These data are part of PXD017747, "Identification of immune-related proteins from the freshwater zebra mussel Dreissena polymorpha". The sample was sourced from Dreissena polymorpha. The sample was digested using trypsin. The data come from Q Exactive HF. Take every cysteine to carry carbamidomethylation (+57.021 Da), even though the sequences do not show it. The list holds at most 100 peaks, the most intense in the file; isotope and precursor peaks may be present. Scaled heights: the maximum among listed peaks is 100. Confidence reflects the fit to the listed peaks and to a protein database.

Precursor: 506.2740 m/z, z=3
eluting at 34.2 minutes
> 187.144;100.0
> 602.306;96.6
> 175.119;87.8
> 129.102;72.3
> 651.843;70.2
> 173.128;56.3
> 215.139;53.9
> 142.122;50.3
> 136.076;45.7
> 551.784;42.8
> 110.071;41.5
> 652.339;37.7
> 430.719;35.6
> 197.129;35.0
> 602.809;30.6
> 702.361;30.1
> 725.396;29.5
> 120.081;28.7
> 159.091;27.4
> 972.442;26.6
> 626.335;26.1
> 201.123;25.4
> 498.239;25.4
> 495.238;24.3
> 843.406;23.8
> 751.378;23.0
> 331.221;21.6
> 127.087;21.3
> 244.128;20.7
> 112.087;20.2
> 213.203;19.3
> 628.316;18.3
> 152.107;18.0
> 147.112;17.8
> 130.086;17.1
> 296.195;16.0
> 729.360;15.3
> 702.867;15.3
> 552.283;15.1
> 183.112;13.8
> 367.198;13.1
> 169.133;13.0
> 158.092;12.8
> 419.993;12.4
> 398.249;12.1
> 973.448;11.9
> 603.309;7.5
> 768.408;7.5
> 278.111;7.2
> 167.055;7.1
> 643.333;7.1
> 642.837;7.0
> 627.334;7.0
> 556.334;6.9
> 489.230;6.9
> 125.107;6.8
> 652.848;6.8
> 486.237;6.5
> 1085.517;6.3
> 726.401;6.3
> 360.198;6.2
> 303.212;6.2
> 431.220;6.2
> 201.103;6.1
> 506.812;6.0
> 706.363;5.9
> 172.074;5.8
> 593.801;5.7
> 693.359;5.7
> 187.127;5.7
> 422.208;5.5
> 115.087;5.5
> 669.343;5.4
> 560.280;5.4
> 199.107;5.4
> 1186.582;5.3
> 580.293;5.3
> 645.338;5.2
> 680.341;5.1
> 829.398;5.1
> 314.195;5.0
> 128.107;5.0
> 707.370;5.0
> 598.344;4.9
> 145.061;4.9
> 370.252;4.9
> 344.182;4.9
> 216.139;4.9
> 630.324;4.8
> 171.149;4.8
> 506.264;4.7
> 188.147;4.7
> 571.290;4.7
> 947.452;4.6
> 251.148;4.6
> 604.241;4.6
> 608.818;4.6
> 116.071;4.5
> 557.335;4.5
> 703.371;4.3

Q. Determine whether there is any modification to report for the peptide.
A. No.

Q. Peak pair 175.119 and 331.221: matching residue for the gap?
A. Measured gap 156.102 versus residue mass 156.101: a match to arginine (R).

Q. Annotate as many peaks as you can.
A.
- 112.09: immonium R-NH3
- 158.09: y1-NH3
- 173.13: internal-TV-CO
- 175.12: y1
- 183.11: internal-TV-H2O
- 187.14: a2
- 188.15: a2 M+1
- 197.13: b2-H2O
- 201.12: internal-TV
- 215.14: b2
- 296.20: b3-H2O
- 314.20: y2-NH3
- 331.22: y2
- 344.18: internal-TLE
- 422.21: y7-NH3++
- 430.72: y7++
- 431.22: y7++ M+1
- 486.24: y8-H2O++
- 495.24: y8++
- 551.78: y9++
- 552.28: y9++ M+1
- 571.29: y4-NH3
- 593.80: y10-NH3++
- 602.31: y10++
- 602.81: y10++ M+1
- 603.31: y10++ M+2
- 628.32: y5-NH3
- 642.84: y11-H2O++
- 643.33: y11-NH3++
- 645.34: y5
- 651.84: y11++
- 652.34: y11++ M+1
- 693.36: y12-H2O++
- 702.36: y12++
- 702.87: y12++ M+1
- 703.37: y12++ M+2
- 729.36: y6-NH3
- 843.41: y7-NH3
- 972.44: y8-NH3
- 973.45: y8-NH3 M+1
- 1085.52: y9-NH3
- 1186.58: b11

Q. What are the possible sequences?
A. LTVTLENTGQERR, probability 99%

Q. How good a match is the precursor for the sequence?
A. Theoretical m/z 506.2741; mass error -0.2 ppm.

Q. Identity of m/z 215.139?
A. m/z 215.139 corresponds to b2, i.e. the first 2 residues (LT), charge 1+.

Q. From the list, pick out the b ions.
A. b2 and b11.